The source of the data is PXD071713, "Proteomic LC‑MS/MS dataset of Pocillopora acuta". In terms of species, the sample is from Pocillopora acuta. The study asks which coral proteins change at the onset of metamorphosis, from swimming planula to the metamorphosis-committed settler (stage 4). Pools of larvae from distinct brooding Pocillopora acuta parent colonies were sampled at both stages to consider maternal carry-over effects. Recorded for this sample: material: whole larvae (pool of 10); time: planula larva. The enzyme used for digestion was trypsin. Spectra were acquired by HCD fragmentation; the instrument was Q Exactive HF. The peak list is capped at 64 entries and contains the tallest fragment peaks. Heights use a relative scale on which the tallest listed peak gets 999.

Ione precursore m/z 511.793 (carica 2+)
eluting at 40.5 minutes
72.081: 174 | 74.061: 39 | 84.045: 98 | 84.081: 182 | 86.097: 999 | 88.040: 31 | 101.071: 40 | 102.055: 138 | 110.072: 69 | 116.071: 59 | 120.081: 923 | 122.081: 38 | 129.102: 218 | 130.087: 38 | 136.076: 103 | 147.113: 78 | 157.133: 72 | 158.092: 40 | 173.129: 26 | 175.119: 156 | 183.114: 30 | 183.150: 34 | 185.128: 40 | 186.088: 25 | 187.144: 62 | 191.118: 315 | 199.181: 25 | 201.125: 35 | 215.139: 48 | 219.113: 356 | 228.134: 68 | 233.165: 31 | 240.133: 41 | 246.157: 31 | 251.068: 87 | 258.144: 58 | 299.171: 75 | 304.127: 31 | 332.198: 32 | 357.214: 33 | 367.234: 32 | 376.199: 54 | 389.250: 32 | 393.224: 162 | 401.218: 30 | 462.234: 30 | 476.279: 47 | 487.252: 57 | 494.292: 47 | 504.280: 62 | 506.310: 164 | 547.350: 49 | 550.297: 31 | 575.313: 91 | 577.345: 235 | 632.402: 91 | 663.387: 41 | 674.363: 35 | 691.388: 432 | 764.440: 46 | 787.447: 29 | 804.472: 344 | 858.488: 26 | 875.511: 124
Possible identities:
1) FALNALFAR	0.50
2) FALNAIFAR	0.50
These differ only by I and L, which have the same mass.
Assigned peaks, taking the likeliest candidate:
| m/z | ion |
|---|---|
| 86.097 | immonium L/I |
| 120.081 | immonium F |
| 157.133 | internal-AL-CO |
| 158.092 | y1-NH3 |
| 175.119 | y1 |
| 185.128 | internal-AL |
| 186.088 | internal-NA |
| 191.118 | a2 |
| 219.113 | b2 |
| 228.134 | internal-LN |
| 246.157 | y2 |
| 299.171 | internal-ALN |
| 332.198 | b3 |
| 376.199 | y3-NH3 |
| 393.224 | y3 |
| 506.310 | y4 |
| 577.345 | y5 |
| 674.363 | y6-NH3 |
| 691.388 | y6 |
| 787.447 | y7-NH3 |
| 804.472 | y7 |
| 858.488 | y8-NH3 |
| 875.511 | y8 |